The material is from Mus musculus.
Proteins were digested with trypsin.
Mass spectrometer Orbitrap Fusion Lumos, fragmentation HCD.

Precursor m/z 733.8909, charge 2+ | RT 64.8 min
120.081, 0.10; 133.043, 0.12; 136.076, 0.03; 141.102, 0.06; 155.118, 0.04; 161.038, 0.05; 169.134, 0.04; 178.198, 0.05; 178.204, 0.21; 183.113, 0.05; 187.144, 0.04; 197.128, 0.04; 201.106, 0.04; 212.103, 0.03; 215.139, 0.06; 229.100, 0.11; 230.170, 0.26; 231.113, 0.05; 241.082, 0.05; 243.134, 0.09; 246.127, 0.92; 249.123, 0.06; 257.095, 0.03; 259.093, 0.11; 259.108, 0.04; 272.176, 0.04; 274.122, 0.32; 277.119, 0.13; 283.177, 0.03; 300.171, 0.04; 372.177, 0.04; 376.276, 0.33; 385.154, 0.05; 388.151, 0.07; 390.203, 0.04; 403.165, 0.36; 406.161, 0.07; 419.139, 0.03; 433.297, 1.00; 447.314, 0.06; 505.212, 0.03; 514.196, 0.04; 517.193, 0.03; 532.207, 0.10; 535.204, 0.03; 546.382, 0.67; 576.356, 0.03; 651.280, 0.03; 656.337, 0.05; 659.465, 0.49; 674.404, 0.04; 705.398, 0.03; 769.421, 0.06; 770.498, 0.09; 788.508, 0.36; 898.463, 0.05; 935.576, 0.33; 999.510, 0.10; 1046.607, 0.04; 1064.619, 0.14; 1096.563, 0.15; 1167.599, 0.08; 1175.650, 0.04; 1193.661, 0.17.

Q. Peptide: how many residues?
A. The peptide has 10 residues.

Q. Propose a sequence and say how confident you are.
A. C(+57.02)LEEFELLGK(+229.16)
Probability: 99%

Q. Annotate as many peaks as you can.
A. imm. F (120.081) | a1 (133.043) | internal LE-CO (215.139) | intact tag (230.170) | internal EE-H2O (241.082) | internal LE (243.134) | a2 (246.127) | internal EF-CO (249.123) | internal EE (259.093) | internal EF-H2O (259.108) | b2 (274.122) | internal EF (277.119) | internal LEE (372.177) | y1 (376.276) | b3-H2O (385.154) | internal EEF-H2O (388.151) | internal FEL (390.203) | b3 (403.165) | internal EEF (406.161) | y2 (433.297) | b4-H2O (514.196) | b4 (532.207) | internal EEFE (535.204) | y3 (546.382) | y4 (659.465) | y5-H2O (770.498) | y5 (788.508) | y6 (935.576) | y7-H2O (1046.607) | y7 (1064.619) | y8-H2O (1175.650) | y8 (1193.661)

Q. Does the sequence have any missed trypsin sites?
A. No.

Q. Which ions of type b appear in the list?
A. b2, b3 and b4.

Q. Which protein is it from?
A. Eukaryotic translation initiation factor 3 subunit C (Eif3c, Q8R1B4), residues 79 to 88.

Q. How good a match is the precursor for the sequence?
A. Referenced to the computed m/z of 733.8918, the error is -1.2 ppm.